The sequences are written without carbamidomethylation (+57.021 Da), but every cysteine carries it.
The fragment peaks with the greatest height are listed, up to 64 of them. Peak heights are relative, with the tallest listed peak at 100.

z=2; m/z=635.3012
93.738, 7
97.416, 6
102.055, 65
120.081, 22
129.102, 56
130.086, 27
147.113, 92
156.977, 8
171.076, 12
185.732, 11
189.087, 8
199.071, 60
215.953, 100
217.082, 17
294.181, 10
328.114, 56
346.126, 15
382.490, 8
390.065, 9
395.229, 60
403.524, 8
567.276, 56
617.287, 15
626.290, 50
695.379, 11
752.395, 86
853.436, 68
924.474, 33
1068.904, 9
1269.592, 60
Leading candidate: ESEATGKGDTFK 0.99
Modified residues: none; Formula: C53H84N14O22; Theoretical neutral mass: 1268.5885 Da; Error: -0.5 ppm; Matched intensity: 81%; Backbone bonds with an ion: 9 of 11; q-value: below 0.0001; Protein match: Elongation factor 1-alpha (ef1a, A0A060HQ54); Species: Nitrososphaera viennensis; Stretches of unproven order: E1-S2, G8-D9
Marked peaks:
93.738, 7 (unknown)
97.416, 6 (unknown)
102.055, 65 (a1+)
120.081, 22 (F immonium)
129.102, 56 (y1-H2O+)
130.086, 27 (y1-NH3+)
147.113, 92 (y1+)
156.977, 8 (unknown)
171.076, 12 (unknown)
185.732, 11 (unknown)
189.087, 8 (a2+)
199.071, 60 (b2-H2O+)
215.953, 100 (unknown)
217.082, 17 (b2+)
294.181, 10 (y2+)
328.114, 56 (b3-H2O+)
346.126, 15 (b3+)
382.490, 8 (unknown)
390.065, 9 (unknown)
395.229, 60 (y3+)
403.524, 8 (unknown)
567.276, 56 (y5+)
617.287, 15 (unknown)
626.290, 50 (precursor-H2O++)
695.379, 11 (y6+)
752.395, 86 (y7+)
853.436, 68 (y8+)
924.474, 33 (y9+)
1068.904, 9 (unknown)
1269.592, 60 (precursor+)

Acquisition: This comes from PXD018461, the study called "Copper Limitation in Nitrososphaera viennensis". Organism(s): Nitrososphaera viennensis EN76. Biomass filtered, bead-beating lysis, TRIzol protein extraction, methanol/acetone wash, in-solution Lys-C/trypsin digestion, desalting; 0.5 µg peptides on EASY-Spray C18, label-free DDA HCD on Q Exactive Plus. Sample details: strain: EN76; material: cells; treatment: copper limitation (TETA chelator); time: 13 days; extract: TRIzol protein extract. enzyme=trypsin. Mass spectrometer: Q Exactive Plus. Peaks come from MaxQuant's processed lists, in which most multiply charged fragments are given as 1+.